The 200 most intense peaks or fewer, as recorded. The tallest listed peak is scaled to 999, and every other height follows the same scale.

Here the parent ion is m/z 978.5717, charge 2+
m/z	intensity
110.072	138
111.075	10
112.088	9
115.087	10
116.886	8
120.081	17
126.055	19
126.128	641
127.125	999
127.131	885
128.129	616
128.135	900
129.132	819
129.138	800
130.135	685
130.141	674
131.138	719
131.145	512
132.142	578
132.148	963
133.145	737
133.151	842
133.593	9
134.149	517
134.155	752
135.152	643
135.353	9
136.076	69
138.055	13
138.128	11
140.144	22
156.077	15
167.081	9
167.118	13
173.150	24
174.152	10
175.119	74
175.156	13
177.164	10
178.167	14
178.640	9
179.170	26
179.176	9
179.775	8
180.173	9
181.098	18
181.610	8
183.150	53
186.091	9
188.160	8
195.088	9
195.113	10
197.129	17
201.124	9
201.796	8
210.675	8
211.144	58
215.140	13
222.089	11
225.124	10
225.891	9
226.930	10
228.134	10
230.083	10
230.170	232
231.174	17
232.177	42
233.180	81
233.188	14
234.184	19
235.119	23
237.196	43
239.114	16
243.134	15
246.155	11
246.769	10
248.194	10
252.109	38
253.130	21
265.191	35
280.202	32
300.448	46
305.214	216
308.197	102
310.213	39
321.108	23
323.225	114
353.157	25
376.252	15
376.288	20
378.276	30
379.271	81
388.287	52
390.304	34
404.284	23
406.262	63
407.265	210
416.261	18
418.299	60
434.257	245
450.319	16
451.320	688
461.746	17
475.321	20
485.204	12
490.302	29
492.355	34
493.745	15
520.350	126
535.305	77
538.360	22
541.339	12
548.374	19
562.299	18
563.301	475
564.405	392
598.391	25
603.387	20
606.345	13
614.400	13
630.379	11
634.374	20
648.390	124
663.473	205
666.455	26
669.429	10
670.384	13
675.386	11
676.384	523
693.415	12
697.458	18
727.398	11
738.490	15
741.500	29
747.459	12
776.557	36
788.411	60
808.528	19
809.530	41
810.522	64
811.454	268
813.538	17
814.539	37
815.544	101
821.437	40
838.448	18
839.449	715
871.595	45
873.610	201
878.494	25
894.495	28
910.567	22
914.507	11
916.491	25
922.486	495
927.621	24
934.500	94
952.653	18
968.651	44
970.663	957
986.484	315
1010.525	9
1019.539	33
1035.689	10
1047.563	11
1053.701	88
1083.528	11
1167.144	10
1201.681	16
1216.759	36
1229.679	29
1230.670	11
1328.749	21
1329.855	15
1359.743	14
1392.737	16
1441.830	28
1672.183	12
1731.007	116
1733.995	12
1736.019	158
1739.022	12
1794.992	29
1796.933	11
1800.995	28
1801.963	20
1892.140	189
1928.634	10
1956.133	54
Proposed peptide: (+304.21)-EELYM(+15.99)PPLVIK(+304.21) - 99%
Modifications: a TMTpro tag on the N-terminus, oxidation on M5 and a TMTpro tag on K11; Formula: C79[13C]14H152N14[15N]4O24S; Monoisotopic mass: 1955.1299 Da; Precursor mass error: -0.5 ppm; Share of listed intensity explained: 85%; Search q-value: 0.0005; Protein: Myoferlin (MYOF, Q9NZM1); Precursor neutral mass: 1955.129 Da; Order not shown by the fragments: none
Assigned peaks: y1 at 451.320, y2 at 564.405, y3 at 663.473, y4 at 776.557, y5 at 873.610, y6 at 970.663, b1 at 434.257, b2 at 563.301, b3 at 676.384, b4 at 839.449, b5 at 986.484, b6 at 1083.528, b9 at 1392.737, y7-CH4SO at 1053.701, y8-CH4SO at 1216.759, y9-CH4SO at 1329.855, b4-H2O at 821.437, b5-CH4SO at 922.486, b6-CH4SO at 1019.539, b8-CH4SO at 1229.679, b9-CH4SO at 1328.749, b10-CH4SO at 1441.830, a1 at 406.262, a2 at 535.305, a3 at 648.390, a4 at 811.454, prec at 1956.133, int(PP-CO) at 167.118, int(PL-CO) at 183.150, int(PP) at 195.113, int(PL) at 211.144, int(EL-CO) at 215.140, int(EL-H2O) at 225.124, int(EL) at 243.134, int(PPL) at 308.197, int(PLV) at 310.213, int(PPLV) at 407.265, int(PPLVI) at 520.350, immonium Y at 136.076, whole tag at 305.214, reporter ion at 126.128, reporter ion at 127.125, reporter ion at 127.131, reporter ion at 128.129, reporter ion at 128.135, reporter ion at 129.132, reporter ion at 129.138, reporter ion at 130.135, reporter ion at 130.141, reporter ion at 131.138, reporter ion at 131.145, reporter ion at 132.142, reporter ion at 132.148, reporter ion at 133.145, reporter ion at 133.151, reporter ion at 134.149, reporter ion at 134.155, reporter ion at 135.152

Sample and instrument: Sample species: Homo sapiens. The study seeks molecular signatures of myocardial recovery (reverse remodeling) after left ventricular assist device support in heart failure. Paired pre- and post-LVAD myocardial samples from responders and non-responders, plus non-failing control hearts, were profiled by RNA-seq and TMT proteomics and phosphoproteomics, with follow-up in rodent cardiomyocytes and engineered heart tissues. Digestion: trypsin. The mass spectrometer used for acquisition was Q Exactive HF-X. The peak lists were processed by MaxQuant, which moves fragments of known charge to their 1+ m/z.